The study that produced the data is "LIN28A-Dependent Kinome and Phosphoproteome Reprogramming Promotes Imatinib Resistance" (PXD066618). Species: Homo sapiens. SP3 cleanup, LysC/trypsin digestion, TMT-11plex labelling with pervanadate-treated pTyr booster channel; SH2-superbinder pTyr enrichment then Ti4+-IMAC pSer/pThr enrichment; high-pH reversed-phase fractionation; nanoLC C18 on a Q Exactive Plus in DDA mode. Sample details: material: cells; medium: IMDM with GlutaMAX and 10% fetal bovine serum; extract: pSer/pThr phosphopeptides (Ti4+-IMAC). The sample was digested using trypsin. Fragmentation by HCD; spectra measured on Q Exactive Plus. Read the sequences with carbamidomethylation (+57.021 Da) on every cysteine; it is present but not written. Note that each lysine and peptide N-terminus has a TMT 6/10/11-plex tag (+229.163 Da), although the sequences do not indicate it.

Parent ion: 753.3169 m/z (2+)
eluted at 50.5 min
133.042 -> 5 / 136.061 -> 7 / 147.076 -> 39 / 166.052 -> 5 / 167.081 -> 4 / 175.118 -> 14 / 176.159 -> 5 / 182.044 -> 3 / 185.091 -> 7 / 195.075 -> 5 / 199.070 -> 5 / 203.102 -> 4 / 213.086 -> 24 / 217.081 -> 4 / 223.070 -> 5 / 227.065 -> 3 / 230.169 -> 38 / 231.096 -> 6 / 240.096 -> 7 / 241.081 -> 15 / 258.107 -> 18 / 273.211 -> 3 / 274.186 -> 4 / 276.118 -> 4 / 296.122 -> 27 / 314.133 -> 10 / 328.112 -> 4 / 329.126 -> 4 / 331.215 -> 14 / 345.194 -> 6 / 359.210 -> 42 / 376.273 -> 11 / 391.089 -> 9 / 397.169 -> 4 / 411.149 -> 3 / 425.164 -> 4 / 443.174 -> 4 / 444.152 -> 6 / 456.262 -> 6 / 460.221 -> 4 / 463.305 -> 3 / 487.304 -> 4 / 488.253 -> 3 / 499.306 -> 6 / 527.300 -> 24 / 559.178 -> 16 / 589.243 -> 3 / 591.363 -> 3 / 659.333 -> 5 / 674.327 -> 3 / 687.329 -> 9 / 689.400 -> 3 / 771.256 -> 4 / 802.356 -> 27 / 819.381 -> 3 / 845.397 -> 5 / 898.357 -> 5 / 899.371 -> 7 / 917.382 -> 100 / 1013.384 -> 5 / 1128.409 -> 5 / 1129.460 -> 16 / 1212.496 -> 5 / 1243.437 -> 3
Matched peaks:
147.076	y1
276.118	y2
589.243	y5
359.210	b1
456.262	b2
527.300	b3
687.329	b4
802.356	b5
917.382	b6
1129.460	b8
258.107	y2-H2O
899.371	b6-H2O
1212.496	b9-H2O
331.215	a1
499.306	a3
659.333	a4
185.091	DP-CO internal
199.070	DT-H2O internal
203.102	TE-CO internal
213.086	DP internal
217.081	DT internal
231.096	TE internal
296.122	PDT-H2O internal
314.133	PDT internal
328.112	DDP internal
329.126	PAC internal
391.089	CDD internal
443.174	PDTE internal
444.152	PACD internal
559.178	PACDD internal
133.042	imm C(cam)
230.169	whole tag
Candidate peptides:
* EPACDDPDTEQ, secure, 99%
Modified residues: only the fixed ones; Precursor mass error: +0.1 ppm; Cleavages seen: 9 of 10; Source protein: Alpha-2-HS-glycoprotein (AHSG, P12763); Neutral mass: 1504.619 Da; Termini: one end was not made by the enzyme; Stretches of unproven order: P7-D8